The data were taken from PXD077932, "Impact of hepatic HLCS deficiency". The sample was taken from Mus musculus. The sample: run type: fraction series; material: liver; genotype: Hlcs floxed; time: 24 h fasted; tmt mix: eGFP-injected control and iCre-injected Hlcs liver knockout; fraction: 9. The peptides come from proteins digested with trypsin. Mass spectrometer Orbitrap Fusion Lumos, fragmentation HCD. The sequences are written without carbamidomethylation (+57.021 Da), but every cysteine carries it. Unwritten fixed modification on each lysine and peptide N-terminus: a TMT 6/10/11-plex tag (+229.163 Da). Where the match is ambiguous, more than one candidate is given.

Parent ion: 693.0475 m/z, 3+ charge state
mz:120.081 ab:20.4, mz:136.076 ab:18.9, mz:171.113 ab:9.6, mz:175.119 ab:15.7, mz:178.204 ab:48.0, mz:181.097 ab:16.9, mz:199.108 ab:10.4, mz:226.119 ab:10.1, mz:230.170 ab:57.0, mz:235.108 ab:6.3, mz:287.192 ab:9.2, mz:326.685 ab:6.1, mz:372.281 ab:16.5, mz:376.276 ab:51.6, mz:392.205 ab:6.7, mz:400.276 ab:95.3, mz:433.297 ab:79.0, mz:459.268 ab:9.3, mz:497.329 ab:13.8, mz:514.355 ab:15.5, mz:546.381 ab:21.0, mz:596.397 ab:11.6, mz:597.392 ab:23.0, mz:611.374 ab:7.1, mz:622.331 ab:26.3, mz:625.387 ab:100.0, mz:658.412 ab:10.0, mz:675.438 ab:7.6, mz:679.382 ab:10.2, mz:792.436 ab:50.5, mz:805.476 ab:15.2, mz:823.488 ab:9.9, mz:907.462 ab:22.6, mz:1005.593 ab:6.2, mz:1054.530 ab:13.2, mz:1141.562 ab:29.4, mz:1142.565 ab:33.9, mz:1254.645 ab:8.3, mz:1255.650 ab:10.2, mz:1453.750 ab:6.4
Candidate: GLPQPTISFDGIYANVR (high)
Explained intensity: 70%; Observed mass: 2076.121 Da
Fragment assignments:
120.081: Imm-F
136.076: Imm-Y
171.113: internal GI
175.119: y1
181.097: internal PT-H2O
199.108: internal PT
226.119: internal PQ
230.170: intact tag
235.108: internal SF
287.192: b1
372.281: a2
400.276: b2
459.268: y4
497.329: b3
597.392: a4
622.331: y5
625.387: b4
792.436: y7
805.476: b6-H2O
823.488: b6
907.462: y8
1005.593: b8-H2O
1054.530: y9
1141.562: y10
1142.565: y10 iso1
1254.645: y11
1255.650: y11 iso1